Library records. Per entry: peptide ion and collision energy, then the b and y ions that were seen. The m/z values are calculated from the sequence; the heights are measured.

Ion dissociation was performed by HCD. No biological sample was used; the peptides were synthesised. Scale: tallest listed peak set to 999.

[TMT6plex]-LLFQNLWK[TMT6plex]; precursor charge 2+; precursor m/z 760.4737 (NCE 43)
343.254 ... 999 "b1"
456.338 ... 599 "b2"
376.276 ... 519 "y1"
562.355 ... 390 "y2"
845.508 ... 240 "b5"
603.407 ... 220 "b3"
731.465 ... 180 "b4"
675.439 ... 120 "y3"
789.482 ... 110 "y4"
958.592 ... 70 "b6"
917.541 ... 60 "y5"
1064.609 ... 50 "y6"
1177.693 ... 40 "y7"
1144.672 ... 20 "b7"

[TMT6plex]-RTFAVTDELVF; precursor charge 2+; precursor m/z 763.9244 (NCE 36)
575.309 ... 999 "b8++"
510.787 ... 789 "b7++"
1149.610 ... 460 "b8"
1020.568 ... 310 "b7"
631.851 ... 270 "b9++"
1262.694 ... 130 "b9"
166.086 ... 50 "y1"
265.155 ... 50 "y2"
681.385 ... 50 "b10++"
804.493 ... 50 "b5"
453.274 ... 30 "b6++"
705.424 ... 30 "b4"
386.271 ... 20 "b1"
402.750 ... 20 "b5++"
905.541 ... 20 "b6"

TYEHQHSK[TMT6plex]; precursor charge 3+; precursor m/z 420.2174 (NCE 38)
463.308 ... 999 "y2"
600.367 ... 729 "y3"
376.276 ... 310 "y1"
433.246 ... 290 "y5++"
728.425 ... 170 "y4"
265.118 ... 140 "b2"
579.299 ... 100 "y7++"
497.767 ... 90 "y6++"
300.687 ... 60 "y3++"

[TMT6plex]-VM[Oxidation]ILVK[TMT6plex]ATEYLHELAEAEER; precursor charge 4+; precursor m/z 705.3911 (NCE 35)
946.448 ... 999 "y8"
868.525 ... 989 "b11++"
811.983 ... 939 "b10++"
817.405 ... 889 "y7"
704.321 ... 769 "y6"
730.452 ... 679 "b9++"
542.257 ... 509 "y9++"
668.053 ... 490 "b13+++"
304.162 ... 390 "y2"
1083.506 ... 380 "y9"
633.284 ... 290 "y5"
504.241 ... 260 "y4"
625.039 ... 260 "b12+++"
175.119 ... 240 "y1"
589.358 ... 110 "b3"
615.406 ... 90 "b7++"
665.930 ... 90 "b8++"
329.239 ... 80 "b1"
579.888 ... 80 "b6++"
729.427 ... 70 "b15+++"
772.441 ... 70 "b16+++"
1196.591 ... 70 "y10"
680.331 ... 60 "y11++"
702.442 ... 60 "b4"
476.274 ... 50 "b2"
705.748 ... 50 "b14+++"
796.120 ... 40 "b17+++"
839.134 ... 40 "b18+++"
598.799 ... 30 "y10++"

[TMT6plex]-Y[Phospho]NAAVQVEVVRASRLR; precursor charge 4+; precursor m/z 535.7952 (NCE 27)
656.894 ... 999 "y11++"
592.865 ... 699 "y10++"
729.317 ... 609 "b4"
471.288 ... 539 "y12+++"
543.331 ... 490 "y9++"
706.428 ... 450 "y12++"
658.280 ... 430 "b3"
438.265 ... 310 "y11+++"
494.967 ... 160 "y13+++"
828.385 ... 150 "b5"
587.243 ... 110 "b2"
478.809 ... 70 "y8++"
395.579 ... 60 "y10+++"
741.947 ... 40 "y13++"
956.444 ... 30 "b6"
175.119 ... 20 "y1"
319.542 ... 20 "y8+++"
518.646 ... 20 "y14+++"
429.275 ... 10 "y7++"
618.326 ... 10 "b14+++"
656.021 ... 10 "b15+++"

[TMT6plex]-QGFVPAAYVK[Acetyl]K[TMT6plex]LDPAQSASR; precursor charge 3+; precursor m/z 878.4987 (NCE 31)
716.369 ... 999 "y7"
959.564 ... 989 "b13++"
987.055 ... 240 "y16++"
661.387 ... 220 "b4"
845.508 ... 160 "b11++"
562.319 ... 140 "b3"
358.229 ... 110 "b1"
902.050 ... 80 "b12++"
1138.634 ... 80 "y19++"
900.514 ... 70 "b7"
175.119 ... 50 "y1"
736.425 ... 50 "y11++"
831.396 ... 50 "y8"
944.480 ... 50 "y9"
1036.589 ... 50 "y17++"
415.250 ... 40 "b2"
651.372 ... 40 "y10++"
1063.577 ... 40 "b8"
829.477 ... 30 "b6"
262.151 ... 20 "y2"
420.220 ... 20 "y4"
785.959 ... 20 "y12++"
867.491 ... 20 "y13++"
1043.609 ... 20 "b15++"
1162.646 ... 20 "b9"
1230.189 ... 20 "b19++"
1301.737 ... 20 "y10"
1471.843 ... 20 "y11"